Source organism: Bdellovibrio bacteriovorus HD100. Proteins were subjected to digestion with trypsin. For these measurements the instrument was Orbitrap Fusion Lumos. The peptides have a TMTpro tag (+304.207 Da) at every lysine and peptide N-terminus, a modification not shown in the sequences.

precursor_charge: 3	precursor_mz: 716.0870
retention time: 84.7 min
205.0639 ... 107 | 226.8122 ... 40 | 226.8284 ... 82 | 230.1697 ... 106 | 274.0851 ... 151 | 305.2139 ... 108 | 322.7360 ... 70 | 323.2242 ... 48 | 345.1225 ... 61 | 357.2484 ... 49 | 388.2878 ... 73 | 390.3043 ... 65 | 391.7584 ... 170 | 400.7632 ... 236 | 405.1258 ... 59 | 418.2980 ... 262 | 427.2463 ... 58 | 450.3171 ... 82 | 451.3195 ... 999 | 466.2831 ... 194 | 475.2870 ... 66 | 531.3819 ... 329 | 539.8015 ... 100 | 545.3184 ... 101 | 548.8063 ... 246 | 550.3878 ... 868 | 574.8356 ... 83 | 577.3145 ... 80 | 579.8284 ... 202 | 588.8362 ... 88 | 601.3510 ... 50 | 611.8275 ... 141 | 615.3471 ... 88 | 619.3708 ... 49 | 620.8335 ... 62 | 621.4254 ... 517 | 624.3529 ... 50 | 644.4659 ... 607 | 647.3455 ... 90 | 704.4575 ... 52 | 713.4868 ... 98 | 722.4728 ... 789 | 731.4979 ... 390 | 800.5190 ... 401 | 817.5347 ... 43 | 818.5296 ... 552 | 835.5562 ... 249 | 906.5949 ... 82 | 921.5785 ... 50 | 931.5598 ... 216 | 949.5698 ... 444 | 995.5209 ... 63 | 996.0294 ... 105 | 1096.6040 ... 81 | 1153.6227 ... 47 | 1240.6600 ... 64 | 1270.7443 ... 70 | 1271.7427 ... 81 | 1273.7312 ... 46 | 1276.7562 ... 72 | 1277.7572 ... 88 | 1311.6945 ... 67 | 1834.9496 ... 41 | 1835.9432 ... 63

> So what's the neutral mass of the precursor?
Subtract 1.00728 from the m/z and multiply the result by 3: 2145.239 Da.

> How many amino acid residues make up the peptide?
The peptide has 15 residues.

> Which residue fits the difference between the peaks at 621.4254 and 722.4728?
The gap is 101.0474, which matches threonine (T), residue mass 101.0477.

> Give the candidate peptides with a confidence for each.
- ILLSSMM[Oxidation]GSAITAVK (secure, 99%)

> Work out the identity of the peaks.
205.0639 = internal-M[Oxidation]G | 305.2139 = whole tag | 390.3043 = a(1) | 418.2980 = b(1) | 451.3195 = y(1) | 531.3819 = b(2) | 550.3878 = y(2) | 621.4254 = y(3) | 644.4659 = b(3) | 704.4575 = y(4)-H2O | 713.4868 = b(4)-H2O | 722.4728 = y(4) | 731.4979 = b(4) | 800.5190 = b(5)-H2O | 818.5296 = b(5) | 835.5562 = y(5) | 906.5949 = y(6) | 921.5785 = a(6) | 931.5598 = b(6)-H2O | 949.5698 = b(6) | 1096.6040 = b(7) | 1153.6227 = b(8) | 1240.6600 = b(9) | 1311.6945 = b(10)

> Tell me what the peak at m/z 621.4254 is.
That's y(3) at m/z 621.4254, in other words the last 3 residues (AVK), charge 1+.

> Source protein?
DNA-directed RNA polymerase subunit alpha (rpoA, Q6MJ36), residues 52 to 66.

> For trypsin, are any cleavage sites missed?
Missed sites: 0.